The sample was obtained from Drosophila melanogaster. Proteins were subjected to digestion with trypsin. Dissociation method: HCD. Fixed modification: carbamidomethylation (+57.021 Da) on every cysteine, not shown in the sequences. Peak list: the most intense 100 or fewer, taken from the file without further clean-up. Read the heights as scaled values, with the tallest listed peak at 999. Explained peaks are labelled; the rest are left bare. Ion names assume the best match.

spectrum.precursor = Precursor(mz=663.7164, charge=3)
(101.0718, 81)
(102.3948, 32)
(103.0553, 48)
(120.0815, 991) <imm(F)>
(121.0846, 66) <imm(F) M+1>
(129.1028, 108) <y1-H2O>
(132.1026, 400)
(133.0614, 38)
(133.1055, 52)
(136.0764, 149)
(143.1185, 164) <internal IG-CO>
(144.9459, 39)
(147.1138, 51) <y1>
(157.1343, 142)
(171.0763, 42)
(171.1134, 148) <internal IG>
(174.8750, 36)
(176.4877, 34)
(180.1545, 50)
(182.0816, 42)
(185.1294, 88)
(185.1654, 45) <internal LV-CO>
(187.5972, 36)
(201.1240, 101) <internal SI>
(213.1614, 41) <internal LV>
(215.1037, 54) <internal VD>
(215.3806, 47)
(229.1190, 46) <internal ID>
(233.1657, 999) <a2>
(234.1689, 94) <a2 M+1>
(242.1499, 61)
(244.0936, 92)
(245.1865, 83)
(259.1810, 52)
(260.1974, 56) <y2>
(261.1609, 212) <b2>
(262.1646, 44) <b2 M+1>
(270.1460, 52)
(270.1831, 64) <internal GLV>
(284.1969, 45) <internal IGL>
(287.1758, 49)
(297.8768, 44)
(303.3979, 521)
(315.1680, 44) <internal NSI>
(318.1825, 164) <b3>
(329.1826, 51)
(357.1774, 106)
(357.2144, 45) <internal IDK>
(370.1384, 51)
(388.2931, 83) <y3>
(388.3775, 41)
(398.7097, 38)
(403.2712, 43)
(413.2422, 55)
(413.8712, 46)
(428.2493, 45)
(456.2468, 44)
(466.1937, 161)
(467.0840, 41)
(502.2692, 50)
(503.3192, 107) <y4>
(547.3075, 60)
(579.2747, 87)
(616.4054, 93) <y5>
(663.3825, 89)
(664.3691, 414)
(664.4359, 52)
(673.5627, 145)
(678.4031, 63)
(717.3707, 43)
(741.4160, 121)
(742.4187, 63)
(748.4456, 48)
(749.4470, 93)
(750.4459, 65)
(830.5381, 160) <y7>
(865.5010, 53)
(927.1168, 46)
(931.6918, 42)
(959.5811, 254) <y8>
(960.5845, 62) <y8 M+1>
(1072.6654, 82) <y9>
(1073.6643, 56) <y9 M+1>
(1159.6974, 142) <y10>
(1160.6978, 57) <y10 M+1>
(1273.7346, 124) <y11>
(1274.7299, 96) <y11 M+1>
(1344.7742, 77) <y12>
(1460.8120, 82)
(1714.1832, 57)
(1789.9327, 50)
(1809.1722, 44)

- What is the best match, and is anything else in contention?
  FIGLVDANSIETLIDKLK
Estimated probability: 0.99

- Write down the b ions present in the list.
  b2 and b3.

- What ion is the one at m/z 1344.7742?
  m/z 1344.7742 corresponds to y12, i.e. the last 12 residues (ANSIETLIDKLK), charge 1+.

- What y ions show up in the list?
  y1, y2, y3, y4, y5, y7, y8, y9, y10, y11 and y12.

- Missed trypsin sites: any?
  1 (after K16).